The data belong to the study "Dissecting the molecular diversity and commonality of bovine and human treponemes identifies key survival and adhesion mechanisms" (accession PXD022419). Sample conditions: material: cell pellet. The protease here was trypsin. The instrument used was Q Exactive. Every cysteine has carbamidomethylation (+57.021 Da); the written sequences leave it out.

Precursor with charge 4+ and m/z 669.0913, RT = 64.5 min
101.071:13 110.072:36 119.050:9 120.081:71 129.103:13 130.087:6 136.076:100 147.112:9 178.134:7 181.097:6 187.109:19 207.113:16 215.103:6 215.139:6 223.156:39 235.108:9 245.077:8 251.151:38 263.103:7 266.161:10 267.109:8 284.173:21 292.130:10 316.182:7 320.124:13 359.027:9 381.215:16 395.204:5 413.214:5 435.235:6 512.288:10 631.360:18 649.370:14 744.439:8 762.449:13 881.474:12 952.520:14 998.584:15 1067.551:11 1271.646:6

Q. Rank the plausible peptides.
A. HIPSLTLYQSFDGFDAGAQLVQ[+0.9840]HK
Assignment confidence: 98%

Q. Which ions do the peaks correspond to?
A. 101.071 is imm. Q, 110.072 is imm. H, 120.081 is imm. F, 129.103 is y1-H2O, 130.087 is y1-NH3, 136.076 is imm. Y, 147.112 is y1, 207.113 is y3²⁺, 215.139 is internal-LT, 223.156 is a2, 235.108 is internal-SF, 251.151 is b2, 263.103 is internal-FD, 266.161 is y2-H2O, 267.109 is internal-Q[+0.9840]H, 284.173 is y2, 292.130 is internal-YQ, 316.182 is b6-H2O²⁺, 320.124 is internal-FDG, 395.204 is y3-H2O, 413.214 is y3, 435.235 is b4, 512.288 is y4, 631.360 is b6-H2O, 649.370 is b6, 744.439 is b7-H2O, 762.449 is b7, 881.474 is y8, 952.520 is y9, 1067.551 is y10, 1271.646 is y12

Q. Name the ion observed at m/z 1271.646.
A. m/z 1271.646, ion y12, the last 12 residues (GFDAGAQLVQHK), charge 1+.

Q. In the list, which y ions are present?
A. y1, y2, y3, y4, y8, y9, y10 and y12.

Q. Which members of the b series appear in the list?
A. b2, b4, b6 and b7.

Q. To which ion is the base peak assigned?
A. Assignment for m/z 136.076: imm. Y, i.e. the immonium ion of tyrosine.